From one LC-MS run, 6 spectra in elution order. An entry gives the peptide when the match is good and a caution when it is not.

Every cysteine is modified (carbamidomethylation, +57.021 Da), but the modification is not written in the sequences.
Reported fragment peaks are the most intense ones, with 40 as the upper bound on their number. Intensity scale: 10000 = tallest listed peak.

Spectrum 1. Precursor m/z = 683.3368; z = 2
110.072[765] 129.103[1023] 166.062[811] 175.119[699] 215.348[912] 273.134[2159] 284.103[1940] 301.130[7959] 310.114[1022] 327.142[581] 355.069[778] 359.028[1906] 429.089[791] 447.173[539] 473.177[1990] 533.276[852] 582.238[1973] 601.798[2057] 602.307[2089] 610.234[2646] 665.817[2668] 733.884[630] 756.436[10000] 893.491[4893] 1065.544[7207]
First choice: YHGDHPVANSLR
Confidence: highly likely
Formula: C59H88N20O18
Calculated monoisotopic mass: 1364.6585 Da
Neutral mass: 1364.659 Da
Peak identities: imm H = 110.072; y1 = 175.119; a2 = 273.134; b2 = 301.130; HGD internal = 310.114; HGDH internal = 447.173; b4 = 473.177; y10^2 = 533.276; a5 = 582.238; y11^2 = 601.798; b5 = 610.234; y7 = 756.436; y8 = 893.491; y10 = 1065.544

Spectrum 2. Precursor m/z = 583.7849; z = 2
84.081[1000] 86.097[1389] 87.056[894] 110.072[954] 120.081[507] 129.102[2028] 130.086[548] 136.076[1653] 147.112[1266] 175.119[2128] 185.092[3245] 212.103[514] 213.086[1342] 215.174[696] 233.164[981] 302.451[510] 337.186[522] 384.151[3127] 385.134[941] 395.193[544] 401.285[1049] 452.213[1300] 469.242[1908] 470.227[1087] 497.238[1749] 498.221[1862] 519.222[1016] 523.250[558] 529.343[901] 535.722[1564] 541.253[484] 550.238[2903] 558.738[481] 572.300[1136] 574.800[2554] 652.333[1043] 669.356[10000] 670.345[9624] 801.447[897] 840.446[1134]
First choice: DPN(+0.98)GLPPEAQK
Confidence: about even
Other possibilities: DPNGLPPEAQ(+0.98)K - less likely
These differ only in where the modification sits.
Neutral mass: 1165.555 Da
Peak identities, taking the likeliest candidate: imm K-NH3 = 84.081; imm L/I = 86.097; y1-H2O = 129.102; y1-NH3 = 130.086; y1 = 147.112; a2 = 185.092; b2 = 213.086; b4 = 385.134; PPEA internal = 395.193; b5 = 498.221; PPEAQ internal = 523.250; y5 = 572.300; y6-NH3 = 652.333; y6 = 669.356

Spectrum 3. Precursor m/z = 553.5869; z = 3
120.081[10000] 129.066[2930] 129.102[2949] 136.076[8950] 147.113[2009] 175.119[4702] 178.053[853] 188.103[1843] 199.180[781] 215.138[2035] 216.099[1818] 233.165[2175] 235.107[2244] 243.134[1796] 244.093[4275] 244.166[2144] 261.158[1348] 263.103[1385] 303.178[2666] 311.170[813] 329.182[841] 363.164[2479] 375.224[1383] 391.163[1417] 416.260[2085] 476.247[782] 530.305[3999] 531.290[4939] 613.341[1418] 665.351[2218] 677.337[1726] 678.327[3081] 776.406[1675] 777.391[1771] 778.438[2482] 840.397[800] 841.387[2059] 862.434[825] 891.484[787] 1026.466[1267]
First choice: AGDFLEANYM(+15.99)N(+0.98)LQR
Confidence: about even
Other possibilities: AGDFLEAN(+0.98)YM(+15.99)NLQR - less likely
These differ only in where the modification sits.
Protein match: Complement C3 (C3, P01024)
Taxon: Homo sapiens
Neutral mass: 1657.739 Da
Peak identities, taking the likeliest candidate: imm F = 120.081; b2 = 129.066; imm Y = 136.076; y1 = 175.119; LE-CO internal = 215.138; a3 = 216.099; FL-CO internal = 233.165; DF-CO internal = 235.107; LE internal = 243.134; b3 = 244.093; FL internal = 261.158; DF internal = 263.103; y2 = 303.178; a4 = 363.164; b4 = 391.163; y3 = 416.260; y4 = 531.290; y5 = 678.327; y6-CH4SO = 777.391; y6 = 841.387; y8 = 1026.466

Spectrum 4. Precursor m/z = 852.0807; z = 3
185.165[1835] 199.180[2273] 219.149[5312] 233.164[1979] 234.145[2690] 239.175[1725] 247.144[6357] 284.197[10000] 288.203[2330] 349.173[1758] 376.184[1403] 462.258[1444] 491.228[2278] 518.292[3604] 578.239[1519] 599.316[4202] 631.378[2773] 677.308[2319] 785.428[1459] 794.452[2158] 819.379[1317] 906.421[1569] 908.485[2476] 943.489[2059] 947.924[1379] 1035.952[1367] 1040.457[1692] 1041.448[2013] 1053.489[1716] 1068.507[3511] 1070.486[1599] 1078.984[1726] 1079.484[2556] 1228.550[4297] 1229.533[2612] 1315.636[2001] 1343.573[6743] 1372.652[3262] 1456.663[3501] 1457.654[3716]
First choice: VLSALTSDNHGATYAFSGTHYWR
Confidence: about even
Neutral mass: 2553.220 Da
Peak identities: a2 = 185.165; y6 = 819.379; y7 = 906.421; y18^2 = 1035.952; y8 = 1053.489

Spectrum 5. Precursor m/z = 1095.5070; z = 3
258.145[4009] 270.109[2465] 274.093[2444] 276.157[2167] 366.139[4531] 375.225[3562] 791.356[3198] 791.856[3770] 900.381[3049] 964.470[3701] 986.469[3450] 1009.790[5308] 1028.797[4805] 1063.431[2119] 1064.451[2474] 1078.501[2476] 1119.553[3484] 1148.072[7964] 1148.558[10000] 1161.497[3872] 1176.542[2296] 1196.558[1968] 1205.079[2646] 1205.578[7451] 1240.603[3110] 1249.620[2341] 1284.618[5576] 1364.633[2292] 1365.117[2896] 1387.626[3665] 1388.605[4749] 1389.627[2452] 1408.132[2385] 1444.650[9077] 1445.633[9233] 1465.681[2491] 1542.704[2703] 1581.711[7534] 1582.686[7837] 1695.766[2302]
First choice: SLGPNSCSANGPGLYLIHGPN(+0.98)LYCYSDVEK with an M+1 precursor
Confidence: about even
Other possibilities: SLGPN(+0.98)SCSAN(+0.98)GPGLYLIHGPNLYCYSDVEK - less likely; SLGPN(+0.98)SCSANGPGLYLIHGPN(+0.98)LYCYSDVEK - less likely
Protein match: Hemopexin (HPX, P02790)
Taxon: Homo sapiens
Neutral mass: 3283.499 Da (M+1 peak)
Peak identities, taking the likeliest candidate: b3 = 258.145; GPN(+0.98) internal = 270.109; y2 = 276.157; y3 = 375.225; y13^2 = 791.856; y7 = 900.381; y16^2 = 986.469; y8 = 1063.431; y20^2 = 1148.558; y9 = 1176.542; y21-H2O^2 = 1196.558; y21^2 = 1205.578; y23^2 = 1284.618; y24^2 = 1364.633; y11 = 1388.605; y25^2 = 1408.132; y12 = 1445.633; y13 = 1582.686; y14 = 1695.766

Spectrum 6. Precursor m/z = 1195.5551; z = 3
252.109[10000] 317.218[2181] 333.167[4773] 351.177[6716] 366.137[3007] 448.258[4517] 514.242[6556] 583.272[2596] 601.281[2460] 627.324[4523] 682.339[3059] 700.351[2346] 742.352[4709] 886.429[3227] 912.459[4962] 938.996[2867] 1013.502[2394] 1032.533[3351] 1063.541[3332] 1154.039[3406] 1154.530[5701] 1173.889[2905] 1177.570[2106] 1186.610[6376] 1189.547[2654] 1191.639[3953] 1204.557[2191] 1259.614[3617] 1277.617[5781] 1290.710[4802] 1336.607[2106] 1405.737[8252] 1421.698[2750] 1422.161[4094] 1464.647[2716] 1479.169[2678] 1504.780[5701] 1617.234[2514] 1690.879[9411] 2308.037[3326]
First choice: HNVYIN(+0.98)GITYTPVSSTN(+0.98)EKDM(+15.99)YSFLEDMGLK
Confidence: highly likely
Formula: C158H238N36O55S2
Calculated monoisotopic mass: 3583.6375 Da
Protein match: Alpha-2-macroglobulin (A2M, P01023)
Taxon: Homo sapiens
Neutral mass: 3583.643 Da
Peak identities: b2 = 252.109; y3 = 317.218; b3-H2O = 333.167; b3 = 351.177; y4 = 448.258; b4 = 514.242; b5 = 627.324; b6 = 742.352; b8 = 912.459; b9 = 1013.502; y20^2 = 1154.530; prec-H2O^3 = 1189.547; b11-H2O = 1259.614; b11 = 1277.617; y25^2 = 1422.161; y12 = 1464.647; y20 = 2308.037

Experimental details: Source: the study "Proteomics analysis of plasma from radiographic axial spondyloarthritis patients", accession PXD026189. Organism: Homo sapiens. Sample details: material: depleted plasma; time: baseline; treatment: none (pre-treatment); clinical group: axial spondyloarthritis, non-responder. Protease: trypsin. Instrument | Q Exactive HF.